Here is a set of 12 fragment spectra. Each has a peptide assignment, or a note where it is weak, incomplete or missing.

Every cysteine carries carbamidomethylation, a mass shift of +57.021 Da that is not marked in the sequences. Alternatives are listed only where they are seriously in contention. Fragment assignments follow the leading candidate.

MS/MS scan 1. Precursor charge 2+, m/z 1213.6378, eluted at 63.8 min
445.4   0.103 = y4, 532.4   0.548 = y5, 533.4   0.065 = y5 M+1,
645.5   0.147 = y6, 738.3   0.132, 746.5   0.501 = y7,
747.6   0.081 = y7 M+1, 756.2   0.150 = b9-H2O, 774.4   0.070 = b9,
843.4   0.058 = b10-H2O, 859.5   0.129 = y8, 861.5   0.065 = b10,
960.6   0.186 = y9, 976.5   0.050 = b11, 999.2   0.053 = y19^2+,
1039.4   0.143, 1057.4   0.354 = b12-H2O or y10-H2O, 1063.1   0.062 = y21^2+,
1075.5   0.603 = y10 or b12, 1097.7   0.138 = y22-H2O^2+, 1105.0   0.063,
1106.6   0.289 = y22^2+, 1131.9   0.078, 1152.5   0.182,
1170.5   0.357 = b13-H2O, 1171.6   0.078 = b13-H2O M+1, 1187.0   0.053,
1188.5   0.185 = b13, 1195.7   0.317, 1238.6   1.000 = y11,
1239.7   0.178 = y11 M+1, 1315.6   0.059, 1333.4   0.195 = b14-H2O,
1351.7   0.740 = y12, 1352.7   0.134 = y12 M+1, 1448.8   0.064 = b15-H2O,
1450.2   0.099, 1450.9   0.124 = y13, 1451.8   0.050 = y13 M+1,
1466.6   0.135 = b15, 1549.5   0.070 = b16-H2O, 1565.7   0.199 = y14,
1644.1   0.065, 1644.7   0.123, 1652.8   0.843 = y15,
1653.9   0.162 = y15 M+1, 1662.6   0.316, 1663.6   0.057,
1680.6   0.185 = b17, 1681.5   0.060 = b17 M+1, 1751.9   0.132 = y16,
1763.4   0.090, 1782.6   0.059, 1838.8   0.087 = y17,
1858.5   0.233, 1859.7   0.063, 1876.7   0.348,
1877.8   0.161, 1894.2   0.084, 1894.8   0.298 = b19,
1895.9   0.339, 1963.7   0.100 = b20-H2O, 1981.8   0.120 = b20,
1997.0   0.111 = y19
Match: TISGATGSVSDVIYDTITLSNIAK (secure, 99%)
Elemental formula: C105H176N26O39
Calculated mass: 2425.2588 Da
Backbone bonds with an ion: 16 of 23
Neutral mass: 2425.261 Da

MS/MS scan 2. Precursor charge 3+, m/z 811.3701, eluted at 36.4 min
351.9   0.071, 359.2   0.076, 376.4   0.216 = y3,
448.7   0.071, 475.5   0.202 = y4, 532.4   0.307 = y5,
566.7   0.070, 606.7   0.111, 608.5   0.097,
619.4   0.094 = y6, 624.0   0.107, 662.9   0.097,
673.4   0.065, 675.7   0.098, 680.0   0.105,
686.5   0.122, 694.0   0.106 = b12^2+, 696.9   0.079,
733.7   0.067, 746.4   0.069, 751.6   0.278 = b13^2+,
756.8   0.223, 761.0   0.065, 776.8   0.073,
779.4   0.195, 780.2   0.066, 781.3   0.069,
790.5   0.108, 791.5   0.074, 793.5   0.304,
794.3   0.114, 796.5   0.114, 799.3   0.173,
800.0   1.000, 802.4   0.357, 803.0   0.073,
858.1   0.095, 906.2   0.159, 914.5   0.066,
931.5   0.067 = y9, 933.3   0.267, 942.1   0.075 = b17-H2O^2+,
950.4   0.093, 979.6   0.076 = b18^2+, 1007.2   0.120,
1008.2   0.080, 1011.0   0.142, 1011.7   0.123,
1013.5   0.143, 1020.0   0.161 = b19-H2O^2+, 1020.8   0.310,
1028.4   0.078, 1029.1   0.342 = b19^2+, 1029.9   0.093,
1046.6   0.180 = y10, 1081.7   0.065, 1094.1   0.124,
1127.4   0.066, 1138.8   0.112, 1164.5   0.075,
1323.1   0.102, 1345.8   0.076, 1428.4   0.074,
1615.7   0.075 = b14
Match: FGTGHIYSSCYLDNPTSGVNSR (probable, 90%)
Elemental formula: C104H154N30O36S
Calculated mass: 2431.0863 Da
Backbone bonds with an ion: 7 of 21
Neutral mass: 2431.088 Da

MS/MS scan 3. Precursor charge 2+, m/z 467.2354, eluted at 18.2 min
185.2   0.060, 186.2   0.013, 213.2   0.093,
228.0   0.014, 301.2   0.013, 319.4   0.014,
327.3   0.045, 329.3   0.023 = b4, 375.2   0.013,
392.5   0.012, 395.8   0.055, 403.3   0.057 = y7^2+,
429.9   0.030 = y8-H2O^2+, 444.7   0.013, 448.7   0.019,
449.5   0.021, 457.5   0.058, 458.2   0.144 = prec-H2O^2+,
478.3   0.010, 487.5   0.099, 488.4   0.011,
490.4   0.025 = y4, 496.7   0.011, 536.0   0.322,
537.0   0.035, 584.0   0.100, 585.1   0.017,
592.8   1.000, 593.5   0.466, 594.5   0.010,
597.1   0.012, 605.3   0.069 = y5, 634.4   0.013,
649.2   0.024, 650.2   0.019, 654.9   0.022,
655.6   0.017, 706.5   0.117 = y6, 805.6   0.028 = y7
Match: GAVTDDSLR (probable, 90%)
Elemental formula: C37H64N12O16
Calculated mass: 932.4563 Da
Backbone bonds with an ion: 4 of 8
Neutral mass: 932.456 Da

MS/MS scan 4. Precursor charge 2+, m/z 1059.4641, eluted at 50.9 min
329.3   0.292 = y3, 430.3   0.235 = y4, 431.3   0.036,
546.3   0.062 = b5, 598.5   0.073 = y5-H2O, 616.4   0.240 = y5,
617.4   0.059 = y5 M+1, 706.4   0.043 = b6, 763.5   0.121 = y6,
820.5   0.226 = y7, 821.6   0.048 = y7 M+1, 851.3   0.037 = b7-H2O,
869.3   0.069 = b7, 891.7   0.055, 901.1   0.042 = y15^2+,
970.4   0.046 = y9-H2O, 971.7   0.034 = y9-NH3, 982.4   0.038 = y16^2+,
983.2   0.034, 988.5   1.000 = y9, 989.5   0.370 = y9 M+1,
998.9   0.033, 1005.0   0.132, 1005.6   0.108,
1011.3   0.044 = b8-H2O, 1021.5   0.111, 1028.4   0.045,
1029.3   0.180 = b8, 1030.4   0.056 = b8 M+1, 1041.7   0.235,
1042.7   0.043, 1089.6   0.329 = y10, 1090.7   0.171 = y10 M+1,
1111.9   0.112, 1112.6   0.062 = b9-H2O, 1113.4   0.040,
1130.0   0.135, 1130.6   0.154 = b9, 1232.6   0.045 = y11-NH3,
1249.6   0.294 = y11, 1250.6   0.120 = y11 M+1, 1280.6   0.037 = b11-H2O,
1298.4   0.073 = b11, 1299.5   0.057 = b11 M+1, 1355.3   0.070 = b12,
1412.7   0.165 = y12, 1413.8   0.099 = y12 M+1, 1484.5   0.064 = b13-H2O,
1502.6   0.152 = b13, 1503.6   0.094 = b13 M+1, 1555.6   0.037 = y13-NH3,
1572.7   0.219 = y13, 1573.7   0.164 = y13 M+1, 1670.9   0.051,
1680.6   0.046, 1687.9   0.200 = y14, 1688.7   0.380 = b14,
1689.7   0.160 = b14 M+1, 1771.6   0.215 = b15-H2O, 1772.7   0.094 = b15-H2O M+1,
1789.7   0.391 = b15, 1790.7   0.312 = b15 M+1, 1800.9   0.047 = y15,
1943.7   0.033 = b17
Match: GPYLDCYCTPAGFWTPGR (secure, 99%)
Elemental formula: C96H132N24O27S2
Calculated mass: 2116.9135 Da
Backbone bonds with an ion: 14 of 17
Neutral mass: 2116.914 Da

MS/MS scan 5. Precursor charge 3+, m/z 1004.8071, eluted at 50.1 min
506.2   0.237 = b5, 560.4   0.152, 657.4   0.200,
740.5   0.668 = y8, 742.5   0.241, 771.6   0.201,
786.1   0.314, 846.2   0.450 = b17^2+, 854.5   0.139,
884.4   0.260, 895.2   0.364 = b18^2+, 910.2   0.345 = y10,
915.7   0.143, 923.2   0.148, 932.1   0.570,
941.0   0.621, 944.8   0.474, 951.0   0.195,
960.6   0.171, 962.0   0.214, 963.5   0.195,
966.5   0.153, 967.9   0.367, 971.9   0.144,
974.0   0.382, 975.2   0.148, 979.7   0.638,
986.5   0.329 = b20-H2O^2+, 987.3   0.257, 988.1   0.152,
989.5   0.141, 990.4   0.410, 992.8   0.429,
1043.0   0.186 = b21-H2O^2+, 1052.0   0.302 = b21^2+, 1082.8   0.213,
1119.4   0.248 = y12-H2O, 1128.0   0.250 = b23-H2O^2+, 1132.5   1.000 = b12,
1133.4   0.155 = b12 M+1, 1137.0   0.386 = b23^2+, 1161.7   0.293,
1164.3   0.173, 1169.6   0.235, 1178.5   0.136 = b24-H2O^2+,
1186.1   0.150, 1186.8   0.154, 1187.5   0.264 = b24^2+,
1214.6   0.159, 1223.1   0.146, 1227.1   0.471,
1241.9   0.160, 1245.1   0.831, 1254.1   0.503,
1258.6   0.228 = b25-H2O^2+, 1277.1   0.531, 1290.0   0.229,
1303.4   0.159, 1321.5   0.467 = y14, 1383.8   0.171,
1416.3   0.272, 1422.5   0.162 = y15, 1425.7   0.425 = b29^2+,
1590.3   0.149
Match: FSVTAPSGANTVLCANTPSNLGLTCTSGASG (uncertain, 60%)
Neutral mass: 3011.399 Da

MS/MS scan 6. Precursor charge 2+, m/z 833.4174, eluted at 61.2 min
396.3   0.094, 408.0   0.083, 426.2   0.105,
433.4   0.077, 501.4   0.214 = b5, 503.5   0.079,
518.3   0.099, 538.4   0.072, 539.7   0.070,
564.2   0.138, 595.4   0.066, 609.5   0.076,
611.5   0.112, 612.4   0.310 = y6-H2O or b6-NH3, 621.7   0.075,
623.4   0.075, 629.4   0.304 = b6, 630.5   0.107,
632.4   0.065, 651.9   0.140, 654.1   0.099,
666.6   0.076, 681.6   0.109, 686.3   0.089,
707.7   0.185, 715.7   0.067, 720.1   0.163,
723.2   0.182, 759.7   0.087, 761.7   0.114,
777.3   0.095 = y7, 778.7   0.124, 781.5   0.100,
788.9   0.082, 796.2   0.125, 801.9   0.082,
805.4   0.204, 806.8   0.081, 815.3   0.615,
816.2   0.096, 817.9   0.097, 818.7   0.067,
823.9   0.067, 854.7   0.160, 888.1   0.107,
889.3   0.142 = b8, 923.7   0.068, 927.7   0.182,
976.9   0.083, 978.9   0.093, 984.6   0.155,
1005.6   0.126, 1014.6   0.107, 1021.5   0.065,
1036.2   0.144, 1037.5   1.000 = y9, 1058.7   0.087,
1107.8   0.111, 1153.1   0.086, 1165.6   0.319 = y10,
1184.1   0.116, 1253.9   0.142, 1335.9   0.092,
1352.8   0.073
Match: GAADWQPYFDALLAK (probable, 90%)
Elemental formula: C79H112N18O22
Calculated mass: 1664.8199 Da
Backbone bonds with an ion: 3 of 14
Neutral mass: 1664.820 Da

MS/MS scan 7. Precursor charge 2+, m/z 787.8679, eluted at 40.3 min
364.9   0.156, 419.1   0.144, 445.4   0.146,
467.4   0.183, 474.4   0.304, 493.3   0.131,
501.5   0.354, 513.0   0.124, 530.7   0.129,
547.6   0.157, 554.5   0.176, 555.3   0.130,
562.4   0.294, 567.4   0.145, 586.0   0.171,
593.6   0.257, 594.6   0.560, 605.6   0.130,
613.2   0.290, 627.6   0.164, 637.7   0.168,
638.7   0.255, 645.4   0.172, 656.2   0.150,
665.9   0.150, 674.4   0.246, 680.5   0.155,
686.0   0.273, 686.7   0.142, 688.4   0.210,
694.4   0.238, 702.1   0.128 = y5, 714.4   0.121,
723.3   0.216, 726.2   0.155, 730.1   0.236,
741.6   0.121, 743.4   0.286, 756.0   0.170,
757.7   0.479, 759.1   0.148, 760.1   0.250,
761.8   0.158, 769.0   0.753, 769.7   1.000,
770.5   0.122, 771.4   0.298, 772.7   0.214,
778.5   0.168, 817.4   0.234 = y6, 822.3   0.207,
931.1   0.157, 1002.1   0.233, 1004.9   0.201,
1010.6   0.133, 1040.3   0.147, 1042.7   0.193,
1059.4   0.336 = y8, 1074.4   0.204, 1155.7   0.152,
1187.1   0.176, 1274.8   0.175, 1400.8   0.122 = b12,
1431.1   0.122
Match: TSLTLQNDFCYGR (probable, 90%)
Elemental formula: C67H103N19O23S
Calculated mass: 1573.7195 Da
Backbone bonds with an ion: 4 of 12
Neutral mass: 1573.721 Da

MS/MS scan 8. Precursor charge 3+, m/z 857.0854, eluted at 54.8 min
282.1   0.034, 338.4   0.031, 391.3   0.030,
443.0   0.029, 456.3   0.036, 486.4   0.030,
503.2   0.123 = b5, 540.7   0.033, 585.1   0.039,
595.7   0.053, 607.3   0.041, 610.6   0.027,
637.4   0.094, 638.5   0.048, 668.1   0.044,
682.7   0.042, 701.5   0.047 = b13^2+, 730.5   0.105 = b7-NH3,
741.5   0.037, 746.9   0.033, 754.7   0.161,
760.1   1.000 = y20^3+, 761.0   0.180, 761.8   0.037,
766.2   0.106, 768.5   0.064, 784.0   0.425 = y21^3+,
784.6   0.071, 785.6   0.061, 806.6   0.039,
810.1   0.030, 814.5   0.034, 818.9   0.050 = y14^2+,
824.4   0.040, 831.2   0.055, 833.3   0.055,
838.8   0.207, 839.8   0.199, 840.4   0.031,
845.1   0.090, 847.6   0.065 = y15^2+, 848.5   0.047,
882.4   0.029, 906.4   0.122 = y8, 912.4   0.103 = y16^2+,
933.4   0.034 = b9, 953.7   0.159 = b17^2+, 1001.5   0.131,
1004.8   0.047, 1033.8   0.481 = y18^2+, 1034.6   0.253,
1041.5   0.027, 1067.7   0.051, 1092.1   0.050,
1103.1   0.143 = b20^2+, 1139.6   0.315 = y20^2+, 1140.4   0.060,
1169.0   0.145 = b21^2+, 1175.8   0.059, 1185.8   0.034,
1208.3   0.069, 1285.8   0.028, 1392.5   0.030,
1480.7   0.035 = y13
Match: GYAPNPFEGRPQSYVELADLMSK (probable, 90%)
Elemental formula: C115H173N29O36S
Calculated mass: 2568.2319 Da
Backbone bonds with an ion: 12 of 22
Neutral mass: 2568.234 Da

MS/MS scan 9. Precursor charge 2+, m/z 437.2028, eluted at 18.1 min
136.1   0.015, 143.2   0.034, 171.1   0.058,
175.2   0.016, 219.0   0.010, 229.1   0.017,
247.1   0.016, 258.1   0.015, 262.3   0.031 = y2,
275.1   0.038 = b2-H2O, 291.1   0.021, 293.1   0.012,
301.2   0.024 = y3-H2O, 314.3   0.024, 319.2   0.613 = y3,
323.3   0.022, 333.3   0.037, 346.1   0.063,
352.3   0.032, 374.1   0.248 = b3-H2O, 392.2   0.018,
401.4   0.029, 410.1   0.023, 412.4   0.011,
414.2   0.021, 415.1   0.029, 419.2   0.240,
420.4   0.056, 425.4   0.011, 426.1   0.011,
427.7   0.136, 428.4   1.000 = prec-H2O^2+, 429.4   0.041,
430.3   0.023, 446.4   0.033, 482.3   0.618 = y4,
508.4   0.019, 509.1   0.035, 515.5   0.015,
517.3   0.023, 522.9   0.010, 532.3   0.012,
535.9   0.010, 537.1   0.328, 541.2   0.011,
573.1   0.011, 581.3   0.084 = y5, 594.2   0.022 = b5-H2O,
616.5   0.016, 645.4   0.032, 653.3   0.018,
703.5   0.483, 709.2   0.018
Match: EYVYGDK (probable, 95%)
Elemental formula: C40H56N8O14
Calculated mass: 872.3916 Da
Backbone bonds with an ion: 4 of 6
Neutral mass: 872.391 Da

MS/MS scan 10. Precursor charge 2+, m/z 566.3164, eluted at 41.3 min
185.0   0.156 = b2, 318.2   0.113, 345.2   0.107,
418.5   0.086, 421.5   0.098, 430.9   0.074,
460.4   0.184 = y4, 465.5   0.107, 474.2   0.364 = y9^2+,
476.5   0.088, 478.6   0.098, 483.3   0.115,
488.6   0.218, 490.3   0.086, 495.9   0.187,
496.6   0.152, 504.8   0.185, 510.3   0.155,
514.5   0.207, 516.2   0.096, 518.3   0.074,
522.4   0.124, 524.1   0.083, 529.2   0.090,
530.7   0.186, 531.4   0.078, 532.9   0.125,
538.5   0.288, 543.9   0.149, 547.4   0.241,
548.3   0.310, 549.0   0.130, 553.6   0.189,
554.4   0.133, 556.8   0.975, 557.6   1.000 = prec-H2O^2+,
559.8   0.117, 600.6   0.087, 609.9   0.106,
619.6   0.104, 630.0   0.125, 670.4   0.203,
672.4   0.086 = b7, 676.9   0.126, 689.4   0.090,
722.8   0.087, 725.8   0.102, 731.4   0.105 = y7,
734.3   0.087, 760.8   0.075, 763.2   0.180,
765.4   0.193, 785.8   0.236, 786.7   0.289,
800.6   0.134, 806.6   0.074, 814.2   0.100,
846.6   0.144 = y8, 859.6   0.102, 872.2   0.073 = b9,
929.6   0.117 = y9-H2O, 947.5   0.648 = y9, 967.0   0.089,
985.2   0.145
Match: AITDSALEALK (secure, 99%)
Elemental formula: C49H86N12O18
Calculated mass: 1130.6183 Da
Backbone bonds with an ion: 5 of 10
Neutral mass: 1130.618 Da

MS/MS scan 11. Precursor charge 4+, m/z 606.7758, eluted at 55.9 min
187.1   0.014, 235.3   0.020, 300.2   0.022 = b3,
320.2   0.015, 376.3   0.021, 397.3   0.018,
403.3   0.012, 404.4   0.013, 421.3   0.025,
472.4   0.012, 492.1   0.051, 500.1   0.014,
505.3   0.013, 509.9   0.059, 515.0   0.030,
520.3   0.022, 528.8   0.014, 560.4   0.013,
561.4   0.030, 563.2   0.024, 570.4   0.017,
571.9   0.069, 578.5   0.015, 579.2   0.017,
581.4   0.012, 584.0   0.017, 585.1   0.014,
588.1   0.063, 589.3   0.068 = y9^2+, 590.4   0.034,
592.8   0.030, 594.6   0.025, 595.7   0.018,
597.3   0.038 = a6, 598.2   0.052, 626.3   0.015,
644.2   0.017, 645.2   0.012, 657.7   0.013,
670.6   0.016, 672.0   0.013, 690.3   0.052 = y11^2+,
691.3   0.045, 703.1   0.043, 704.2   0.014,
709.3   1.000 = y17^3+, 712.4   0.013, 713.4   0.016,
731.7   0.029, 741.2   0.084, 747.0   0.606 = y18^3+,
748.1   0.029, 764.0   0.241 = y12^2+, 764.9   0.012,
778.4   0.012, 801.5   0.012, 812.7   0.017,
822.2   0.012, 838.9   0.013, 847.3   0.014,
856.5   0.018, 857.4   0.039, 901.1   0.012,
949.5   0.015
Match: GELPDLSWFDSYHSYDDHLK (probable, 90%)
Elemental formula: C111H150N26O36
Calculated mass: 2423.0706 Da
Backbone bonds with an ion: 5 of 19
From protein: Metallocarboxypeptidase A-like protein like (HYQ45_002363, A0A8I2ZZA7)
Residues: 117-136
Protein's organism: Verticillium longisporum
Neutral mass: 2423.074 Da

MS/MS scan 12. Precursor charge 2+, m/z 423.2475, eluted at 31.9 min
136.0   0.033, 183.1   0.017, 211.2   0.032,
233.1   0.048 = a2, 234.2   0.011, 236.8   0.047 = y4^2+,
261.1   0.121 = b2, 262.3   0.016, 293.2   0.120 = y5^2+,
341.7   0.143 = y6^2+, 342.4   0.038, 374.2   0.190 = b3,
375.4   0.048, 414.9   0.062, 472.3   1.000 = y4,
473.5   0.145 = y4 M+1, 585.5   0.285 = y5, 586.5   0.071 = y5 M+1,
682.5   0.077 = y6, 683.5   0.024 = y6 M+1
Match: YPIPLSR (secure, 99%)
Elemental formula: C40H64N10O10
Calculated mass: 844.4807 Da
Backbone bonds with an ion: 3 of 6
Neutral mass: 844.480 Da

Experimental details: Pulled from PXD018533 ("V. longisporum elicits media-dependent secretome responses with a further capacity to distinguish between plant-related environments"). The sample was obtained from Verticillium longisporum. Experimental condition: strain: Vl43; material: culture supernatant (exoproteome); medium: simulated xylem medium; time: 4 days in test medium after 4 days pre-culture. Enzyme: trypsin. Measured on LTQ Orbitrap Velos (CID). Fragment masses are of low resolution, good to about 0.5 m/z.